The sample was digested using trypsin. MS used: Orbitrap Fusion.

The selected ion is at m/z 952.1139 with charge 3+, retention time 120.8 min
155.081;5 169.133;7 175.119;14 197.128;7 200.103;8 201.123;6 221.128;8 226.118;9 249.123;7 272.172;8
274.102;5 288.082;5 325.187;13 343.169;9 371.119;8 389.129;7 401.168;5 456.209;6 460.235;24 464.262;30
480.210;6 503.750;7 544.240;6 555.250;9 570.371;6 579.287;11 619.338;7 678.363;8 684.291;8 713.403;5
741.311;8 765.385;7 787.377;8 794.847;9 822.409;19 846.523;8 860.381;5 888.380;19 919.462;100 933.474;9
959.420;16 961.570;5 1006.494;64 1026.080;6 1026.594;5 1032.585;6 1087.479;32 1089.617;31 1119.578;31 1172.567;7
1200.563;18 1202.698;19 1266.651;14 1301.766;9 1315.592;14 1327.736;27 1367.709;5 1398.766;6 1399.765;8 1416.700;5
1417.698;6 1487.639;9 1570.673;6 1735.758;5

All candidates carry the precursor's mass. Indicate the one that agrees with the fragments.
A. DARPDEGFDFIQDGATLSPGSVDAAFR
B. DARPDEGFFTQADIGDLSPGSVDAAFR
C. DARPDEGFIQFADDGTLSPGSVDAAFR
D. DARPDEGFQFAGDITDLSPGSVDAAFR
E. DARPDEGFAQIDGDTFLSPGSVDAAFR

Choice E (DARPDEGFAQIDGDTFLSPGSVDAAFR). b and y ions that find a matching peak: 17 for A, 17 for B, 17 for C, 17 for D and 27 for E.

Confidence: 99%
Peak annotations:
y1: 175.119
y4: 464.262
y5: 579.287
y6: 678.363
y7: 765.385
y8: 822.409
y9: 919.462
y9^2: 460.235
y10: 1006.494
y10^2: 503.750
y11: 1119.578
y12: 1266.651
y13: 1367.709
b3: 343.169
b5: 555.250
b6: 684.291
b7: 741.311
b8: 888.380
b9: 959.420
b9^2: 480.210
b10: 1087.479
b10^2: 544.240
b11: 1200.563
b12: 1315.592
b14: 1487.639
b15^2: 794.847
b16: 1735.758
b15-18: 1570.673
a11: 1172.567
internal PG: 155.081
internal AQ: 200.103
internal LS: 201.123
internal TF-28: 221.128
internal TF: 249.123
internal GDT: 274.102
internal DGD: 288.082
internal DGDT: 389.129
internal IDGD: 401.168
internal PGSVD: 456.209